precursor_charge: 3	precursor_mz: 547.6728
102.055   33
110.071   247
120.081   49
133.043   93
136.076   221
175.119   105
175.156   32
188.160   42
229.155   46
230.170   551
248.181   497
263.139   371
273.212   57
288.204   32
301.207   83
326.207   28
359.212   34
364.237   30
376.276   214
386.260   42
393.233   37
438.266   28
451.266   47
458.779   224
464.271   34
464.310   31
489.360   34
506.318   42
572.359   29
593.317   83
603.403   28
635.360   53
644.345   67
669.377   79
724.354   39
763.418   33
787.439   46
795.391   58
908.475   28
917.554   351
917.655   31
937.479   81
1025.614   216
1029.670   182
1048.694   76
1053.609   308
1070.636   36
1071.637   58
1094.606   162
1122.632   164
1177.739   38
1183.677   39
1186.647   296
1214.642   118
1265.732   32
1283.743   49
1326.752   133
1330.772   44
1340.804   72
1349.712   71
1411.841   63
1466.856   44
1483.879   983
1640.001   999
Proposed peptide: [TMT6plex]-AYEMALK[TMT6plex]K[TMT6plex] [90%]
Modified residues: a TMT 6/10/11-plex tag on the N-terminus, a TMT 6/10/11-plex tag on K7 and a TMT 6/10/11-plex tag on K8 | Matched intensity: 19% | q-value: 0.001 | From protein: Glycolipid transfer protein (GLTP, Q9NZD2) | Organism: Homo sapiens | Precursor neutral mass: 1639.997 Da | Residues whose order the peaks leave open: none
Ion assignments: y1 +K[TMT6plex] at 376.276, y4 +ALK[TMT6plex] at 917.655, y5 +M at 1048.694, y6 +E at 1177.739, y7 +Y at 1340.804, b1 +[TMT6plex]-A at 301.207, b2 +Y at 464.271, b3 +E at 593.317, b4 +M at 724.354, b5 +A at 795.391, b6 +L at 908.475, b7 +K[TMT6plex] at 1265.732, a1 at 273.212, immonium E at 102.055, immonium Y at 136.076, intact tag at 230.170

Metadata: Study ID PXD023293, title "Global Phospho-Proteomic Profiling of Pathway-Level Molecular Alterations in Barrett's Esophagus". The sample was taken from Homo sapiens. Biopsies lysed in 8 M urea, homogenized, reduced/alkylated, trypsin digested, TMT-11plex labelled and pooled; offline reverse-phase fractionation (discovery cohort); TiO2 phosphopeptide enrichment; Easy nLC 1200 nanoflow LC on Q Exactive HF-X, HCD; MaxQuant search. Conditions of this sample: material: esophageal biopsy; multiplexed: Barrett's esophagus, paired adjacent normal and non-Barrett's control biopsies. The digesting enzyme was trypsin. Instrument for these spectra: Q Exactive HF-X. The software merged each recognised isotope cluster into one peak at charge 1.